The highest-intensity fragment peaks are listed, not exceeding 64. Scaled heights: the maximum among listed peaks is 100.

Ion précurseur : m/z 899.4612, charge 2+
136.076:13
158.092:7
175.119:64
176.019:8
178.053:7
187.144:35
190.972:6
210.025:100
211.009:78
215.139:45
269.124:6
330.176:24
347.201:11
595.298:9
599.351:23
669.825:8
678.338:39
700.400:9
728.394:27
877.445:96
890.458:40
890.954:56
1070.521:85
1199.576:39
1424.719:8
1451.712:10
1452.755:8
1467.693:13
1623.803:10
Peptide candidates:
  TLVEREPNYSYVTAR (prob. 99%)
Modifications: none | Formula: C79H124N22O26 | Calculated monoisotopic mass: 1796.9057 Da | Error: +1.2 ppm | Explained intensity: 64% | Backbone bonds with an ion: 7 of 14 | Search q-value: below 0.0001 | Protein's organism: Pseudomonas aeruginosa | Order taken from the database: T1-L2, V3-E4, P7-S10, Y11-V12, T13-A14
Labelled peaks: 136.076 = Y immonium; 158.092 = y1-NH3+; 175.119 = y1+; 187.144 = a2+; 215.139 = b2+; 330.176 = y3-NH3+; 347.201 = y3+; 595.298 = b10++; 599.351 = b5+; 669.825 = y11-NH3++; 678.338 = y11++; 700.400 = a6+; 728.394 = b6+; 890.458 = precursor-H2O++; 890.954 = precursor-NH3++; 1070.521 = y9+; 1199.576 = y10+; 1451.712 = b12+; 1467.693 = y12-NH3+; 1623.803 = b14+

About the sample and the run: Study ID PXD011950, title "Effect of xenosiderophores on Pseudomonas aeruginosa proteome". Sample: Pseudomonas aeruginosa PAO1. The sample: strain: PAO1; material: cell lysate; medium: iron-starvation medium. Protein digestion was performed with trypsin. Measurements were performed with Q Exactive as the instrument.